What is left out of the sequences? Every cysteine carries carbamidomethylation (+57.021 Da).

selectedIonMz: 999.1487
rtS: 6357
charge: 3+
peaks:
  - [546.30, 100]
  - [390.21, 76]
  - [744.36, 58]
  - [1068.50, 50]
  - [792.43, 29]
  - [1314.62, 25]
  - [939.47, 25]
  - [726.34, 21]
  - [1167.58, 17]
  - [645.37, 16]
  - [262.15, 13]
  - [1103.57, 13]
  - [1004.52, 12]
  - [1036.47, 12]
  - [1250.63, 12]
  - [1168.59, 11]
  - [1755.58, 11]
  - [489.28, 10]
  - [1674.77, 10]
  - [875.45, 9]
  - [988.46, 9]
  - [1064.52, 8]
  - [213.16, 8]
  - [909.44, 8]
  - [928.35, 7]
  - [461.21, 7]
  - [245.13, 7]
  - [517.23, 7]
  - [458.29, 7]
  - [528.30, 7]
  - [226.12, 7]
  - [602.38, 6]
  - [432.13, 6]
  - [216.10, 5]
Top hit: ATAGESQVPFFSVSGSEFVEM[Oxidation]FVGVGASR
Probability correct: 90%
Could also be: -
Chemical formula: C133H199N33O44S
Share of listed intensity explained: 74%
Bonds covered: 13 of 28
Organism: Sordaria macrospora
Neutral mass: 2994.424 Da
Order not shown by the fragments: A1-S6, Q7-V8, P9-F10, F11-V13, S14-F18, G26-A27, S28-R29
Marked peaks:
- 262.15: y2 +SR
- 390.21: y4 +GA
- 489.28: y5 +V
- 546.30: y6 +G
- 645.37: y7 +V
- 792.43: y8 +F
- 939.47: y9 +M[Oxidation]
- 1068.50: y10 +E
- 1167.58: y11 +V
- 1674.77: y16
- 517.23: b6
- 744.36: b8 +QV
- 988.46: b10 +PF
- 245.13: y2-NH3
- 528.30: y6-H2O
- 226.12: b3-H2O
- 726.34: b8-H2O
- 216.10: internal SQ

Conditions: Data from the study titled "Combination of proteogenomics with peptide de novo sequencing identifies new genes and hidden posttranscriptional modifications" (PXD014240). Material from Sordaria macrospora was analysed. Conditions of this sample: strain: R19027 (wild type); genotype: wild type; genome: PRJNA391581; material: mycelium; time: 7 days; medium: BMM liquid medium; method: trypsin digestion, pH 8. Cleaved with trypsin.